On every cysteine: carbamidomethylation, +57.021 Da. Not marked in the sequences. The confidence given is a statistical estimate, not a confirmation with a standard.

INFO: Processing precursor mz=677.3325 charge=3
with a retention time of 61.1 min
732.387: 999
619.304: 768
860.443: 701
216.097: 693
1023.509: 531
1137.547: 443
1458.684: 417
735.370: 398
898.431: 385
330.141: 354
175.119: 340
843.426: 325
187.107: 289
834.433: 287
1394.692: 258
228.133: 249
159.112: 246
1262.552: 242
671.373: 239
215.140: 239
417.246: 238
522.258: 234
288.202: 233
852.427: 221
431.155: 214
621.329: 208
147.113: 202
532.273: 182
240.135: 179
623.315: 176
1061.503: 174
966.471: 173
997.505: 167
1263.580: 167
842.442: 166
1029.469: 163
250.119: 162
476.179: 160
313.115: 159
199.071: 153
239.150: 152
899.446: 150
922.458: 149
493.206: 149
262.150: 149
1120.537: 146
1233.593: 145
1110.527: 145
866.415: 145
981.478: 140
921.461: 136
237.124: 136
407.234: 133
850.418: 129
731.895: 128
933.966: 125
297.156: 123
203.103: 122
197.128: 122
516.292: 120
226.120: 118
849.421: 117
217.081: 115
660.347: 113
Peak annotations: {"y1": 147.113, "y3": 407.234, "y4": 522.258, "y5": 621.329, "y6": 735.370, "y7": 898.431, "y8": 1061.503, "y10": 1233.593, "y12": 1458.684, "y15^2": 922.458, "b2": 187.107, "y6-CH4SO": 671.373, "y7-CH4SO": 834.433, "y8-CH4SO": 997.505, "y12-CH4SO": 1394.692, "y14-NH3^2": 849.421, "a2": 159.112, "internal PQA": 297.156, "internal NVDM[Oxidation]": 476.179}
Top candidate: VSEQKPQATYYNVDM[Oxidation]LK - 0.99
Formula: C89H140N22O30S; Bonds covered: 10 of 16; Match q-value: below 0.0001; Protein: SH3-containing GRB2-like protein 3-interacting protein 1 (Sgip1, Q8VD37); Location: 637-653; Organism: Mus musculus; Observed mass: 2028.976 Da

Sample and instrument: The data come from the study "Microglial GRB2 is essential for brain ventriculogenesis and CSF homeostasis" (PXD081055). The biological material was derived from Mus musculus. The study asks how loss of the adaptor protein GRB2 in microglia affects brain development and cerebrospinal fluid homeostasis. Whole brains from control (Grb2 fl/fl) mice and hydrocephalic mice with microglia-specific Grb2 deletion (Cx3cr1-Cre Grb2 fl/fl) were compared by label-free proteomics. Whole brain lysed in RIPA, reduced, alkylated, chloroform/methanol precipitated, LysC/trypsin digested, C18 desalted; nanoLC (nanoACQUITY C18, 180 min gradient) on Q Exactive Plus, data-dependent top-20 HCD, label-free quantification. Conditions of this sample: material: whole brain; genotype: wild type (Grb2 fl/fl control). Cleavage enzyme: trypsin. Instrument: Q Exactive Plus (fragmentation by HCD).